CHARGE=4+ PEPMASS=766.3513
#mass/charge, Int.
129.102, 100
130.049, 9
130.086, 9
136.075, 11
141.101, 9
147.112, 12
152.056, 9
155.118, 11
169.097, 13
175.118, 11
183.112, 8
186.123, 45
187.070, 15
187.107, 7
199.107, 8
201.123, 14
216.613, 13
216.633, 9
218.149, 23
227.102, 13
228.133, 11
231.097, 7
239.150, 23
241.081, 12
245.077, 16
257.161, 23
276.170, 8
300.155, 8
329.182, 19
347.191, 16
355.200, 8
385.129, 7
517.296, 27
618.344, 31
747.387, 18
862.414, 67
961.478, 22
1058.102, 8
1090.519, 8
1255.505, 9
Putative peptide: GKAPETEAKKEEEEDDGEEVDETGLEAK
How sure: 90%
Modifications: none
Molecular formula: C125H200N32O57
Monoisotopic mass: 3061.3735 Da
Precursor error: +0.8 ppm
Explained intensity: 77%
Backbone bonds with an ion: 11 of 27
Protein match: Nascent polypeptide-associated complex subunit alpha (egd2, Q4WD81)
Residues: 141-168
Neutral mass: 3061.376 Da
Order not shown by the fragments: G1-K2, P4-E18, G24-L25
Explained peaks:
147.112  y1+
218.149  y2+
347.191  y3+
517.296  y5+
618.344  y6+
747.387  y7+
862.414  y8+
961.478  y9+
1090.519  y10+
186.123  b2+
257.161  b3+
129.102  y1-H2O+
130.086  y1-NH3+
201.123  y2-NH3+
329.182  y3-H2O+
169.097  b2-NH3+
239.150  b3-H2O+
187.070  int. GE
199.107  int. PE-CO
227.102  int. PE
231.097  int. ET
245.077  int. ED
300.155  int. GLE

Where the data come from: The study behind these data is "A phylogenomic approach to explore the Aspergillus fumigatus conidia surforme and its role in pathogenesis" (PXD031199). The sample: material: conidial surface peptides (trypsin shaving); medium: potato dextrose agar. Proteins were proteolysed with trypsin. Run on Q Exactive HF.